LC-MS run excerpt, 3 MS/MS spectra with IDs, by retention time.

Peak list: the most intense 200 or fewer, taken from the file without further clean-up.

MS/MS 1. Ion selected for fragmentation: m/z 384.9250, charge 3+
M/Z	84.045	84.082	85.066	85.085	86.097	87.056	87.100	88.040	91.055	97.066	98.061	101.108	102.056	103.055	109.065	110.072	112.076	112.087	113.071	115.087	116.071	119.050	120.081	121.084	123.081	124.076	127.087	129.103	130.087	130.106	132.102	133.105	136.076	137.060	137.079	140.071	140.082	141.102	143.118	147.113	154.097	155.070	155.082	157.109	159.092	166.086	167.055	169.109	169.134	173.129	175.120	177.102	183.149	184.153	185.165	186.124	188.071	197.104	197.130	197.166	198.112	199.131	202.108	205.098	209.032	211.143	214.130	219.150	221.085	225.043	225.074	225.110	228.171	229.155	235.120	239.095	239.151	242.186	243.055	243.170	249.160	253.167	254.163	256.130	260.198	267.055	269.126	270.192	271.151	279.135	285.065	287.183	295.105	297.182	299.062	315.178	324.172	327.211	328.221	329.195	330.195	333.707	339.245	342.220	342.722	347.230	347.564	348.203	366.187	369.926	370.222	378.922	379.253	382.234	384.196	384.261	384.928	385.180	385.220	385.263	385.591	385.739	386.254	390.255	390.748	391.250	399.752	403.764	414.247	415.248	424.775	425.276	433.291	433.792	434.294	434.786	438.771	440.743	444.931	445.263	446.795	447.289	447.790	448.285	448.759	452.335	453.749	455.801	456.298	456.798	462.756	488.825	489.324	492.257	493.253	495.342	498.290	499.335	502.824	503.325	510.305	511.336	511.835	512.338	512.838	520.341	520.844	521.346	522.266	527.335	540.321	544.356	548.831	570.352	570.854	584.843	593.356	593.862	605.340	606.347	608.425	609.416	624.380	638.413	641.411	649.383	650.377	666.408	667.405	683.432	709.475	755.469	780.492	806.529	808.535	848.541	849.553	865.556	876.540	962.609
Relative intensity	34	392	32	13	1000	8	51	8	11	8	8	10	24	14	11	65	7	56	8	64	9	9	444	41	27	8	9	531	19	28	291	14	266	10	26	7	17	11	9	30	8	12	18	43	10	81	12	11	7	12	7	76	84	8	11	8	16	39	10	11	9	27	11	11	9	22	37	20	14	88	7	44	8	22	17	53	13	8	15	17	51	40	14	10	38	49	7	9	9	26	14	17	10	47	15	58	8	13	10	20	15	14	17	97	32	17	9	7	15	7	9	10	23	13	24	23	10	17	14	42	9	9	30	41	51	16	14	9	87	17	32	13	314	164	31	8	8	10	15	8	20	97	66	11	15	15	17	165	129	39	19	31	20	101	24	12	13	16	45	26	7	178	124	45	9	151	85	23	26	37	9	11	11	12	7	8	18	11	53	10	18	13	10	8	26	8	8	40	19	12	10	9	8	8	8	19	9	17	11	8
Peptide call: RGTVIRPIKL
Confidence in the match: high, 99%
Labelled peaks: 84.082 imm(K-NH3); 85.085 imm(K-NH3)+i; 86.097 imm(L/I); 87.100 imm(L/I)+i; 101.108 imm(K); 112.087 imm(R-NH3); 132.102 y1; 133.105 y1+i; 197.104 b2-NH3; 214.130 b2; 242.186 y2-H2O; 243.170 y2-NH3; 260.198 y2; 287.183 a3; 315.178 b3; 333.707 b6-NH3²⁺; 342.220 b6²⁺; 342.722 b6²⁺+i; 378.922 precursor-H2O³⁺; 379.253 precursor-NH3³⁺; 382.234 b7-NH3²⁺; 384.928 precursor³⁺; 386.254 a4; 390.748 b7²⁺; 391.250 b7²⁺+i; 414.247 b4; 415.248 b4+i; 438.771 b8-NH3²⁺; 447.289 b8²⁺; 447.790 b8²⁺+i; 495.342 int(RPIK); 499.335 a5; 502.824 b9-NH3²⁺; 503.325 b9-NH3²⁺+i; 510.305 b5-NH3; 511.336 b9²⁺; 511.835 b9²⁺+i; 512.338 b9²⁺+2i; 512.838 b9²⁺+3i; 527.335 b5; 666.408 b6-NH3; 683.432 b6; 780.492 b7; 876.540 b8-NH3

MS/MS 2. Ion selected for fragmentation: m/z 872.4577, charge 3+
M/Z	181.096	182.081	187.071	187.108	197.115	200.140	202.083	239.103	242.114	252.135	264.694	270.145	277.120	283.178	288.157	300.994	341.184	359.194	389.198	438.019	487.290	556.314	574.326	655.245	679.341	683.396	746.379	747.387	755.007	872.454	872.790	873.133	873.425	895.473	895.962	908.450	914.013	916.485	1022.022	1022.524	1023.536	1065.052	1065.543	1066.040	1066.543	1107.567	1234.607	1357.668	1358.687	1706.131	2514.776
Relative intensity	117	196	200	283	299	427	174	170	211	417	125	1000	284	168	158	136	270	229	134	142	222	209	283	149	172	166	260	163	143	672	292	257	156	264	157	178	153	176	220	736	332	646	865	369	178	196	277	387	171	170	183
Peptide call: VSTAKSVKGHETRPDGRAIAVDTGY
Confidence in the match: fairly high, 90%
Labelled peaks: 182.081 y1; 187.108 b2; 200.140 int(AK); 239.103 y2; 270.145 b3-H2O; 288.157 b3; 341.184 b4-H2O; 359.194 b4; 487.290 b5; 556.314 b6-H2O; 574.326 b6; 746.379 y14²⁺; 872.454 precursor³⁺; 872.790 precursor³⁺+i; 895.473 b17-NH3²⁺; 1022.524 y10; 1023.536 y10+i; 1065.052 y20²⁺; 1107.567 b11-NH3; 1234.607 y12

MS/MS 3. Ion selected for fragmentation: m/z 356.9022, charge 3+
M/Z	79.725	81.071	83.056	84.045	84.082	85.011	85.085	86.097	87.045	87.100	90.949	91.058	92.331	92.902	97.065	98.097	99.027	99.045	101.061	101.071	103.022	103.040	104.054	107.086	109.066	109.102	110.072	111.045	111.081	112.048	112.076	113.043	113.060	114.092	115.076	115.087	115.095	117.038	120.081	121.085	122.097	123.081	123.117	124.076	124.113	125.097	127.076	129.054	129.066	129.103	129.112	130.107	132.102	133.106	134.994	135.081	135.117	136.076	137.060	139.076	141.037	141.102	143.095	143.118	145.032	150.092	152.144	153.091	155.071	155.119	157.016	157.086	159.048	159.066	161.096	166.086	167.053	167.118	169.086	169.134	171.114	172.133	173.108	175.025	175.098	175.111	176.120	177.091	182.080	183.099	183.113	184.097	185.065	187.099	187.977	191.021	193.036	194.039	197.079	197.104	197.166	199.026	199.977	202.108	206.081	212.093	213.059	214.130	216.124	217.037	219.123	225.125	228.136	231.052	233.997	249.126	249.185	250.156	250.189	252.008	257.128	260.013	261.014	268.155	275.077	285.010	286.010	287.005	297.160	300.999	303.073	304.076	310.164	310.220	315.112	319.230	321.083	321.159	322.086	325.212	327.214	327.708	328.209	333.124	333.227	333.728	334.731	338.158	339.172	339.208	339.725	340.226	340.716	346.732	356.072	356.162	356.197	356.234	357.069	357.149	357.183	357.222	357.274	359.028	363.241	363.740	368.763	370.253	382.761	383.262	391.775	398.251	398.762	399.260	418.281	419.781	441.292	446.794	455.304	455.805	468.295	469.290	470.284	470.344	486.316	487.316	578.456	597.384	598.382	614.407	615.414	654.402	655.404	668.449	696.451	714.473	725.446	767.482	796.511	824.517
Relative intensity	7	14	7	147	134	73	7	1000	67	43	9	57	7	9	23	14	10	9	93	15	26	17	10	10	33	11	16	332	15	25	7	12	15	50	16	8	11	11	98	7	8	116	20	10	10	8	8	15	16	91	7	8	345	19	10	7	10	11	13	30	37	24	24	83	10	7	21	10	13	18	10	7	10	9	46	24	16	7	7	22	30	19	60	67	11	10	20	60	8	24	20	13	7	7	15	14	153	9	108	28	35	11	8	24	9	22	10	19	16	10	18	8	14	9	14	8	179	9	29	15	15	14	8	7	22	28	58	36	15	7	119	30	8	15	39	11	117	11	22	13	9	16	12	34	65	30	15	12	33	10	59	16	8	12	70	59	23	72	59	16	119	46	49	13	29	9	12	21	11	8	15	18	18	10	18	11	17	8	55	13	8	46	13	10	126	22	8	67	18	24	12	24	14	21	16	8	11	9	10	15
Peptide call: GRLAAKVAGIL
Confidence in the match: fairly high, 95%
Labelled peaks: 84.082 imm(K-NH3); 85.085 imm(K-NH3)+i; 86.097 imm(L/I); 87.100 imm(L/I)+i; 114.092 y1-H2O; 115.095 y1-H2O+i; 132.102 y1; 133.106 y1+i; 197.104 b2-NH3; 214.130 b2; 228.136 int(VAG); 327.214 b3; 339.725 b7-H2O²⁺; 340.226 b7-H2O²⁺+i; 398.251 b4; 441.292 a5; 469.290 b5; 597.384 b6; 598.382 b6+i; 696.451 b7; 796.511 a9; 824.517 b9

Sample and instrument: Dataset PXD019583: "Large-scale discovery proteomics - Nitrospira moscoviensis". organism=Nitrospira moscoviensis. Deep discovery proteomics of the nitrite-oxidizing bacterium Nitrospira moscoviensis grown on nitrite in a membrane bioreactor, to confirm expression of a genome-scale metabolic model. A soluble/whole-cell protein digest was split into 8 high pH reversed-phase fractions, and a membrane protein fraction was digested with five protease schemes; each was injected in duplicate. Conditions of this sample: strain: M-1; genome: NZ_CP011801.1; material: cells; medium: NOB mineral salts medium with nitrite; setting: membrane bioreactor, steady state; extract: membrane protein fraction (DDM solubilised). enzyme=chymotrypsin. The instrument was Q Exactive.